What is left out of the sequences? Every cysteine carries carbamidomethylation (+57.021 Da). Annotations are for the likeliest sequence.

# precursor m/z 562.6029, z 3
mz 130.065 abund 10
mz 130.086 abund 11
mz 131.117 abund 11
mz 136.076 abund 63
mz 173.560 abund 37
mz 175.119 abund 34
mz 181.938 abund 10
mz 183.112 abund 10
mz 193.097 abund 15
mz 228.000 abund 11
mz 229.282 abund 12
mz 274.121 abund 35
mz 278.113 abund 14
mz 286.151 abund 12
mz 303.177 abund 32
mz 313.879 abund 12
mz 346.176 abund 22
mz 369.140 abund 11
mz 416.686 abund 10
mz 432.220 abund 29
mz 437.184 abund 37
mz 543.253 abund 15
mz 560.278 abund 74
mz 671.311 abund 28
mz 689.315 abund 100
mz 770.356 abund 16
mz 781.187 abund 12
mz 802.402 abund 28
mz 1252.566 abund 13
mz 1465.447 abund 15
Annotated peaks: 175.119 (y1), 303.177 (y2), 432.220 (y3), 560.278 (y4), 689.315 (y5), 802.402 (y6), 274.121 (b2), 437.184 (b3), 770.356 (b6), 286.151 (y2-17), 543.253 (y4-17), 671.311 (y5-18), 278.113 (int(YN)), 136.076 (imm Y)
Peptide matches:
1) LCYIGYNIEQEQR, probability 0.99
Modified residues: only the fixed ones; Elemental formula: C73H112N20O24S; Calculated monoisotopic mass: 1684.7879 Da; Explained intensity: 70%; Bond coverage: 9 of 12; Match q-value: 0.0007; Observed mass: 1684.787 Da; Residues whose order the peaks leave open: L1-C2, I4-Y6

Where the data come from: Proteolytic enzyme: trypsin. Recorded on Orbitrap Fusion.